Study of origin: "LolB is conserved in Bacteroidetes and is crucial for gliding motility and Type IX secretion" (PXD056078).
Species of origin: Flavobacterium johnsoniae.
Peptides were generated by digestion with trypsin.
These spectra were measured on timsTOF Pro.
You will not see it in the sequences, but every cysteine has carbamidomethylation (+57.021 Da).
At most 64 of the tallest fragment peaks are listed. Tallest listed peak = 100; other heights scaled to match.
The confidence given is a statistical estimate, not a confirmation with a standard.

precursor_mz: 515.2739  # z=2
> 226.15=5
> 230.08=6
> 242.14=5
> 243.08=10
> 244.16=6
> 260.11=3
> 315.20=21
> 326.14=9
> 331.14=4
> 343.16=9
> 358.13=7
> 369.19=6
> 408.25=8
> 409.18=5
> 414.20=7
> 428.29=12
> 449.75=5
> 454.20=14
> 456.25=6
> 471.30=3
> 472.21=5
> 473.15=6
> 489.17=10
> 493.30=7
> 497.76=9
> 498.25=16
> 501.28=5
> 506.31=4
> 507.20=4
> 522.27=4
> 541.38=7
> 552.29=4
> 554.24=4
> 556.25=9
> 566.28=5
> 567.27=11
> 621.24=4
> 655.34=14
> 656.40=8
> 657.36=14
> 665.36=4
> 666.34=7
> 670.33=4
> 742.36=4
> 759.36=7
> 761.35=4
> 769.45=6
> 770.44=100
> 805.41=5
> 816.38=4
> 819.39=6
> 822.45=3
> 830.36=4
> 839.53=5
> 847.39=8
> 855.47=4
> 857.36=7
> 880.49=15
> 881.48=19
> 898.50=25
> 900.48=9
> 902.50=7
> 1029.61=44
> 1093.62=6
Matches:
#1 MQNDILAPK: 99%
Formula: C44H76N12O14S; Monoisotopic mass: 1028.5325 Da; Precursor mass error: +0.8 ppm; Matched intensity: 42%; Bond coverage: 7 of 8; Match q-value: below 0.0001; Neutral mass: 1028.533 Da
Assigned peaks: y2 = 244.16, y3 = 315.20, y4 = 428.29, y5 = 541.38, y6 = 656.40, y7 = 770.44, y8 = 898.50, y8²⁺ = 449.75, b2 = 260.11, b4 = 489.17, y8-H2O = 880.49, y8-NH3 = 881.48, b2-NH3 = 243.08, internal NDI = 343.16, internal QND = 358.13